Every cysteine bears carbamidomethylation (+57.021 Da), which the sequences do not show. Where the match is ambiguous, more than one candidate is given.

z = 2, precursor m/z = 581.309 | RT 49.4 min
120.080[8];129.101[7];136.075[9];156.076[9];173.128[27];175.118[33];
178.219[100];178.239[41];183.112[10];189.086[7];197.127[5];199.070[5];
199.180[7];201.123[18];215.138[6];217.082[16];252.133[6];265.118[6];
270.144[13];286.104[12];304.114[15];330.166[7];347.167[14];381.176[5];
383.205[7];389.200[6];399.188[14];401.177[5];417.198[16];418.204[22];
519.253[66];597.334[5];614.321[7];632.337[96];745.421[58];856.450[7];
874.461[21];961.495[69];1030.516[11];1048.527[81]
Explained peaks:
y6: 632.337
y10: 1048.527
y9: 961.495
y5: 519.253
y7: 745.421
y1: 175.118
a2: 173.128
y4: 418.204
y8: 874.461
b2: 201.123
int(SE): 217.082
b4: 417.198
int(SSE): 304.114
b4-18: 399.188
y3: 347.167
b3-18: 270.144
int(SSE-18): 286.104
y10-18: 1030.516
b2-18: 183.112
y8-18: 856.450
int(SEI): 330.166
int(SE-28): 189.086
y6-18: 614.321
a4: 389.200
int(LT): 215.138
int(SE-18): 199.070
int(LT-18): 197.127
y4-17: 401.177
Call: ISSEILTAGDR (confidence 99%)
Molecular formula: C48H84N14O19
Cleavages seen: 9 of 10
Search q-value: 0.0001
Observed mass: 1160.603 Da

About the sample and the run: Derived from Arabidopsis thaliana. Experimental condition: strain: Col-0; method: IP-MS, 140 min gradient, Orbitrap. The peptides come from proteins digested with trypsin. Fragmentation method: HCD.